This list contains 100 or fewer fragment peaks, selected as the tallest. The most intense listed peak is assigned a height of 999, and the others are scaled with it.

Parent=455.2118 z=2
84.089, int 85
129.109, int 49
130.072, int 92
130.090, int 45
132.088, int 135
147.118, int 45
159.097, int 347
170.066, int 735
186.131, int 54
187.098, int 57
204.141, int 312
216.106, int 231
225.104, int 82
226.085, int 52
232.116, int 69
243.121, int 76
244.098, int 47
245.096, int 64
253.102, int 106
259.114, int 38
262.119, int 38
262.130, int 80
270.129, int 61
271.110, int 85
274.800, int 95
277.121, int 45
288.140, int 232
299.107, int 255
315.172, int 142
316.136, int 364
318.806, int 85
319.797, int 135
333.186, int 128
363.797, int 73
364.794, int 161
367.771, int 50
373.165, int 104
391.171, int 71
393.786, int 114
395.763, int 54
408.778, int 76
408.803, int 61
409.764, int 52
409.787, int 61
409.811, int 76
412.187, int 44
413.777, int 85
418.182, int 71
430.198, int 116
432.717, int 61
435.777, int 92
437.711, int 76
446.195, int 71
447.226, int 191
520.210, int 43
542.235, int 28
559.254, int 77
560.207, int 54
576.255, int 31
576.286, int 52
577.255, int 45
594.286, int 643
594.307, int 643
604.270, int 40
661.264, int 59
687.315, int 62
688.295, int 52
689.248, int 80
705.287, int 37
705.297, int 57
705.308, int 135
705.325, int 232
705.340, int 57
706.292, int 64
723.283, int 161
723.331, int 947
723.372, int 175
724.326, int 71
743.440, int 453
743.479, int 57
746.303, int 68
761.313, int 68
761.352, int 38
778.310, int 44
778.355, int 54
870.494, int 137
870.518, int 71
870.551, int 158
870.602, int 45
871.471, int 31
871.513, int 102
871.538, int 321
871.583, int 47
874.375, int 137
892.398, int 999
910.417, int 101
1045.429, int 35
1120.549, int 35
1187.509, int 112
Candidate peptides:
1. WEFNEGK | 99%
Mods: none | Chemical formula: C42H56N10O13 | Theoretical neutral mass: 908.4028 Da | Precursor error: +6.8 ppm | Explained intensity: 35% | Cleavages seen: 6 of 6 | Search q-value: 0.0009 | Neutral mass: 908.409 Da | Residues the ladder does not order: none
Ions assigned: y1-NH3 = 130.090, y1 = 147.118, a1 = 159.097, y2-H2O = 186.131, y2 = 204.141, a2 = 288.140, y3-H2O = 315.172, b2 = 316.136, y3 = 333.186, int. EFN-H2O = 373.165, int. EFN = 391.171, y4-NH3 = 430.198, parent-H2O 2+ = 446.195, y4 = 447.226, int. EFNE = 520.210, b4-H2O = 559.254, b4-NH3 = 560.207, y5-H2O = 576.286, b4 = 577.255, y5 = 594.286, b5-H2O = 688.295, b5-NH3 = 689.248, y6-H2O = 705.325, b5 = 706.292, y6 = 723.331, y6 isotope = 724.326, b6-NH3 = 746.303

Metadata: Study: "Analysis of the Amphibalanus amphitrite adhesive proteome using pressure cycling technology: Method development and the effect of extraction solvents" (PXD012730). The sample is from Amphibalanus amphitrite. Peptides were generated by digestion with trypsin. What were the spectra measured on? TripleTOF 5600.